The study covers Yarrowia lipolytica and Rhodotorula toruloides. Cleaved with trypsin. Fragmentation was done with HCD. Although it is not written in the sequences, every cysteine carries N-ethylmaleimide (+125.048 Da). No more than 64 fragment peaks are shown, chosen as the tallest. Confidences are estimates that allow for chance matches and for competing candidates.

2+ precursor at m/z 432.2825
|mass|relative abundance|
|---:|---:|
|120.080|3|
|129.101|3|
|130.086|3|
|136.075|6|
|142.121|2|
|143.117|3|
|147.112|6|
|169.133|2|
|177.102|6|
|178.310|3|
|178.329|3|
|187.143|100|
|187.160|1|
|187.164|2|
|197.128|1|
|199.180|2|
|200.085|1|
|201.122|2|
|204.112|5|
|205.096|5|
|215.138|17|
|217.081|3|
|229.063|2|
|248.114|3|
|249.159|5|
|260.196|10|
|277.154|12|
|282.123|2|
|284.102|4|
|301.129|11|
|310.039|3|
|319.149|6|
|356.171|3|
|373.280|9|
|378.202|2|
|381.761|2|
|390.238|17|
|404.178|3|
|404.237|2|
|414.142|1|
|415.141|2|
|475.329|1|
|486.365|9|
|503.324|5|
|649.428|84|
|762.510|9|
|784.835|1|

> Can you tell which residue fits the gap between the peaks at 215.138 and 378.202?
The spacing of 163.064 matches tyrosine (Y), whose residue mass is 163.063.

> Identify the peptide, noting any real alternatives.
TLYLLLK
Est. probability: 99%
Also possible: none found

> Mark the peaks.
187.143 a2; 649.428 y5; 390.238 LYL internal; 215.138 b2; 277.154 LY internal; 260.196 y2; 762.510 y6; 486.365 y4; 373.280 y3; 147.112 y1; 136.075 Y immonium; 249.159 LY-CO internal; 503.324 LYLL internal; 129.101 y1-H2O; 130.086 y1-NH3; 378.202 b3; 381.761 y6++; 197.128 b2-H2O

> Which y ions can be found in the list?
y1, y2, y3, y4, y5 and y6.

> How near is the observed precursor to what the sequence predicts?
The theoretical m/z is 432.2837, which gives an error of -2.7 ppm.

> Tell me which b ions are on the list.
b2 and b3.